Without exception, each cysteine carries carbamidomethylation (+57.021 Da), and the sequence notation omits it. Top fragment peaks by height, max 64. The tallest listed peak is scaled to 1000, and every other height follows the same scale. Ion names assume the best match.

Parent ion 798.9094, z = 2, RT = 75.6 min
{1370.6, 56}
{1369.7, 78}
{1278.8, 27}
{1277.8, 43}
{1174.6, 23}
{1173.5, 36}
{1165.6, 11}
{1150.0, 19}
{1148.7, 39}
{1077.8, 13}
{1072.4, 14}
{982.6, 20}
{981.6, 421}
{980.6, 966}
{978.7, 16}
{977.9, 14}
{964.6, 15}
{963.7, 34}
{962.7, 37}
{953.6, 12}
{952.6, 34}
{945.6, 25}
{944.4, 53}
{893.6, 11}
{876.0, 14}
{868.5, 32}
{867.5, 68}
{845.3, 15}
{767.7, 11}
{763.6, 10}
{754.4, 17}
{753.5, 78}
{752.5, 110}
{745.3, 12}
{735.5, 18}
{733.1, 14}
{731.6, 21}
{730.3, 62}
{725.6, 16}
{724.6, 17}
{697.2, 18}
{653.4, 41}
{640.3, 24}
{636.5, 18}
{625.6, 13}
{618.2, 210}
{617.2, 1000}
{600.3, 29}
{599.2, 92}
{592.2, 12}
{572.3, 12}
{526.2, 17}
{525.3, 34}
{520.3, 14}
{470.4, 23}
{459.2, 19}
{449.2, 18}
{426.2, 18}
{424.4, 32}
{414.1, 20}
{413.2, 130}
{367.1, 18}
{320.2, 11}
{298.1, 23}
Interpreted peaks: 449.2 [y4], 617.2 [y6], 730.3 [y7], 944.4 [y9], 1173.5 [y11], 1369.7 [y13], 424.4 [b4], 525.3 [b5], 653.4 [b6], 752.5 [b7], 867.5 [b8], 980.6 [b9], 1148.7 [b11], 1277.8 [b12], 599.2 [y6-H2O], 962.7 [b9-H2O], 952.6 [a9], 600.3 [y6-H2O isotope], 618.2 [y6 isotope], 868.5 [b8 isotope], 945.6 [y9 isotope], 981.6 [b9 isotope], 1174.6 [y11 isotope], 1278.8 [b12 isotope], 1370.6 [y13 isotope]
Best candidate: KVPVTQVDIPAEDGE [very high]
Modifications: none | Molecular formula: C69H113N17O26 | Share of listed intensity explained: 81% | Bond coverage: 9 of 14 | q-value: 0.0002 | Protein match: ATP synthase subunit delta, mitochondrial (atp16, Q9P6R6) | Taxon: Schizosaccharomyces pombe | Precursor neutral mass: 1595.804 Da

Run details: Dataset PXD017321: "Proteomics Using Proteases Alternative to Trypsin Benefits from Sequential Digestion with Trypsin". Biological source: Schizosaccharomyces pombe OY26. The sample: strain: oy26; material: whole cell lysate; extract: in-gel digest with GluC. Digested with Glu-C. Fragment spectra were generated by CID and measured on LTQ Orbitrap Elite. Expect fragment mass errors of up to 0.5 m/z.